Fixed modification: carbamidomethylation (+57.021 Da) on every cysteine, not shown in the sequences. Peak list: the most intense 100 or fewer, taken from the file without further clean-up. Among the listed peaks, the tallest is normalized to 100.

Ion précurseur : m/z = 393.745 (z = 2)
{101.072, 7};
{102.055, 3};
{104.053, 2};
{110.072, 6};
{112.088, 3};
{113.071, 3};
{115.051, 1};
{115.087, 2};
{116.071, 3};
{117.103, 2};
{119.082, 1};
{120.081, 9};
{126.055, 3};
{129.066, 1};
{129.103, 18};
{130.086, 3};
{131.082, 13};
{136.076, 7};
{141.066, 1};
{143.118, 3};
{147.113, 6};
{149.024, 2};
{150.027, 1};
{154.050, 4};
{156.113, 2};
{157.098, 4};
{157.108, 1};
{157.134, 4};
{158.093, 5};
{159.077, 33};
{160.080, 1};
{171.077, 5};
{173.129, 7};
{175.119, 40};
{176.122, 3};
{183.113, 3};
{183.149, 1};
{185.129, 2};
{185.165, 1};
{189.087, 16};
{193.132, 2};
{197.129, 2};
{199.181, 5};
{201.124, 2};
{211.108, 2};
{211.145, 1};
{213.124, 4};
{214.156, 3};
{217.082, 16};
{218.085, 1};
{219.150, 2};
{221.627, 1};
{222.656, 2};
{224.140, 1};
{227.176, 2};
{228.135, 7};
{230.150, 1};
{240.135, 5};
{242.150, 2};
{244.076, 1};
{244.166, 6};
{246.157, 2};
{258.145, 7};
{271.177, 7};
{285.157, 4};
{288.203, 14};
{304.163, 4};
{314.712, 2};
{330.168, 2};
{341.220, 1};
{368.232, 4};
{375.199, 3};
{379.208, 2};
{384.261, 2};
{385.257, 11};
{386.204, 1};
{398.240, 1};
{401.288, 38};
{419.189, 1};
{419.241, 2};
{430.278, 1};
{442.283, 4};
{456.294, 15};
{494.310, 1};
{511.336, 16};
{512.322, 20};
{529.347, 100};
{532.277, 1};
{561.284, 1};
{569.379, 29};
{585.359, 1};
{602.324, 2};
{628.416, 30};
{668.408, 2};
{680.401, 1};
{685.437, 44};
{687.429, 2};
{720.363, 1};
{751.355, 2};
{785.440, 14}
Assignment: TGVQIIR [0.99]
Modifications: none | Chemical formula: C34H63N11O10 | Calculated monoisotopic mass: 785.4759 Da | Matched intensity: 64% | Protein: Chaperonin HSP60, mitochondrial (HSP60, Q37683) | Location: 451-457 | Organism: Trypanosoma brucei | Measured neutral mass: 785.475 Da | Residues whose order the peaks leave open: none
Matched peaks: 175.119 [y1 +R] | 288.203 [y2 +I] | 401.288 [y3 +I] | 529.347 [y4 +Q] | 628.416 [y5 +V] | 314.712 [y5^2] | 685.437 [y6 +G] | 159.077 [b2 +TG] | 258.145 [b3 +V] | 386.204 [b4 +Q] | 157.108 [y1-H2O] | 158.093 [y1-NH3] | 271.177 [y2-NH3] | 384.261 [y3-NH3] | 511.336 [y4-H2O] | 512.322 [y4-NH3] | 668.408 [y6-NH3] | 141.066 [b2-H2O] | 240.135 [b3-H2O] | 131.082 [a2] | 230.150 [a3] | 129.103 [int GV-CO] | 157.098 [int GV] | 199.181 [int II-CO] | 214.156 [int QI-CO] | 227.176 [int II] | 228.135 [int VQ] | 242.150 [int QI] | 285.157 [int GVQ] | 341.220 [int VQI] | 398.240 [int GVQI] | 101.072 [imm. Q] | 112.088 [imm. R-NH3] | 160.080 [b2 iso1] | 176.122 [y1 iso1]

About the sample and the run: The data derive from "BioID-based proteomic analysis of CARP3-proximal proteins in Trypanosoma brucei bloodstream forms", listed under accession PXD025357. The specimen is from Trypanosoma brucei. Experimental condition: material: cells; time: bloodstream form. Digestion was done with trypsin. Which instrument? Q Exactive. Fragments with a clear isotope pattern were recalculated as singly charged ions.